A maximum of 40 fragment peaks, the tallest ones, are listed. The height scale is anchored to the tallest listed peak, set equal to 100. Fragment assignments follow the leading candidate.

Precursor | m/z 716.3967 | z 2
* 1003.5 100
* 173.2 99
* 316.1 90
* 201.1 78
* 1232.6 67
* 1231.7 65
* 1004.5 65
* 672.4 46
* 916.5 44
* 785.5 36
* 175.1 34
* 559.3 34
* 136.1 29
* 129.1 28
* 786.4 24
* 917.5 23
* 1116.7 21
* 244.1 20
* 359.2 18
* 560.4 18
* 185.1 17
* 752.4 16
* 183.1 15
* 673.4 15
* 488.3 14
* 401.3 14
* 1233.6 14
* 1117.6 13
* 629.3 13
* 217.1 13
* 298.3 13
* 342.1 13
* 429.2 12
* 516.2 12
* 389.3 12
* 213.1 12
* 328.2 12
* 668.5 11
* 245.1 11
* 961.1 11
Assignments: a2 (173.2), y1 (175.1), b2-H2O (183.1), b2 (201.1), b3-H2O (298.3), b3 (316.1), y3-NH3 (342.1), y3 (359.2), a4 (401.3), b4 (429.2), y4 (488.3), b5 (516.2), y5 (559.3), b6-H2O (629.3), y6 (672.4), y6 13C (673.4), y7 (785.5), y7 13C (786.4), y8 (916.5), y8 13C (917.5), y9 (1003.5), y9 13C (1004.5), y10 (1116.7), y10 13C (1117.6), y11 (1231.7)
Best candidate: TVDISMILAEAIR, probability 99%
Cleavages seen: 10 of 12
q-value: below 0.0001

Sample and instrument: Derived from Xenopus laevis. Recorded for this sample: material: egg extract; extract: biotinylated H3.3 N-terminal tail peptide pull-down, streptavidin beads. Proteins were subjected to digestion with trypsin. Peptides were fragmented with HCD and the spectra were recorded on Orbitrap Fusion. Fragment m/z values are accurate only to about 0.5.